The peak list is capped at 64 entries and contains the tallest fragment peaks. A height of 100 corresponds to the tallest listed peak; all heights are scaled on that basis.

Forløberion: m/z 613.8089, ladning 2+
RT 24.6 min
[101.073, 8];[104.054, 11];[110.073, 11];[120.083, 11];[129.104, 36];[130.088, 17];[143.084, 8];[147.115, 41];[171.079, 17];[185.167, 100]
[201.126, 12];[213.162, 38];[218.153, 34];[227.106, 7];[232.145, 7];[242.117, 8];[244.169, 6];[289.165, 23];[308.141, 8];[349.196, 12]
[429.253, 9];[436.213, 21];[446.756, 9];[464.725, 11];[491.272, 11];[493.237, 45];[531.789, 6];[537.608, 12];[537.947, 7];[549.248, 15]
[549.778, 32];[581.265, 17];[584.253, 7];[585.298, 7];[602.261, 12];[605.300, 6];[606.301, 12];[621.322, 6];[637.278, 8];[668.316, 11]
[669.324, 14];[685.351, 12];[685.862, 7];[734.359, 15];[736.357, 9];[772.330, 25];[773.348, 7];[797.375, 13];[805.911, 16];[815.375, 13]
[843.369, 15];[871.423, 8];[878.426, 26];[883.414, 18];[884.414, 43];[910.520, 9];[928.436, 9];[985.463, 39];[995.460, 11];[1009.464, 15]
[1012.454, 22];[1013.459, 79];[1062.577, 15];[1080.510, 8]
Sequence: GAIGGHQDAAMAK
Confidence: high
Modifications: none
Chemical formula: C50H83N17O17S
Theoretical neutral mass: 1225.5874 Da
Precursor error: +12.9 ppm
Matched intensity: 41%
Backbone bonds with an ion: 11 of 12
Neutral mass: 1225.603 Da
Identified fragments: 101.073 (a2), 104.054 (imm(M)), 110.073 (imm(H)), 129.104 (y1-H2O), 130.088 (y1-NH3), 147.115 (y1), 201.126 (y2-NH3), 218.153 (y2), 349.196 (y3), 436.213 (y8²⁺), 464.725 (y9²⁺), 491.272 (y5), 493.237 (y10²⁺), 549.778 (y11²⁺), 585.298 (y12²⁺), 605.300 (p-NH3²⁺), 606.301 (y6), 621.322 (b7), 734.359 (y7), 736.357 (b8), 871.423 (y8), 878.426 (b10), 928.436 (y9), 985.463 (y10), 1009.464 (b11), 1080.510 (b12)

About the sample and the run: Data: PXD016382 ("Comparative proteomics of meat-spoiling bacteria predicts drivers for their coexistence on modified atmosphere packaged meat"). Sample conditions: material: bacterial cells; medium: meat simulation medium; time: exponential growth phase. Protease: trypsin. Instrument: Q Exactive HF-X, HCD.